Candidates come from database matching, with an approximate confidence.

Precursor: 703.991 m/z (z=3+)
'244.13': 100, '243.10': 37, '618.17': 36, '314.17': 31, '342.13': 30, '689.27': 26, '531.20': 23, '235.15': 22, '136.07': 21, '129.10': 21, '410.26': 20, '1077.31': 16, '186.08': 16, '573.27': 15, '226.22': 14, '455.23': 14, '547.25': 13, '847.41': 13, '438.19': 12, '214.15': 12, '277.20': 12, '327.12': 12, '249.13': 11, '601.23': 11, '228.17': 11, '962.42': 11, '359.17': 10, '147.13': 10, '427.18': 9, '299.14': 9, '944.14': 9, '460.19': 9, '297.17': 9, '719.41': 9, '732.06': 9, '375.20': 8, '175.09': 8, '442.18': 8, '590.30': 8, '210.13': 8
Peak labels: 147.13 y1+ +K, 244.13 y2+ +P, 359.17 y3+ +D, 531.20 y5+ +GD, 618.17 y6+ +S, 689.27 y7+ +A, 847.41 y9+ +GT, 1077.31 y11+ +DD, 243.10 b3+ +GAN, 342.13 b4+ +V, 455.23 b5+ +L, 438.19 b5-NH3+, 314.17 a4+, 427.18 a5+, 590.30 a6+, 129.10 b2+ or y1-H2O+, 601.23 b6-NH3+ or y6-NH3+, 962.42 y10+ or b10+, 136.07 immonium Y
Peptide: GANVLYVGSTADDGTASGDDPK (0.99)
Mods: none; Chemical formula: C87H136N24O37; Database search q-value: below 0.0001; Source protein: Virion structural protein (SPN3US_0141, G5DEN4); Protein's organism: Salmonella phage; Measured neutral mass: 2108.951 Da; Order not fixed by the main ion series: G1-N3, Y6-A11, G14-T15, G18-D19

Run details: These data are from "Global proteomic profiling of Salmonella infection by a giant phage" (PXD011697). Sample from Salmonella phage SPN3US. Conditions of this sample: material: cells; medium: M9CA medium with glucose. enzyme=trypsin. For these measurements the instrument was Orbitrap Fusion Lumos. Fragment m/z values are accurate only to about 0.5.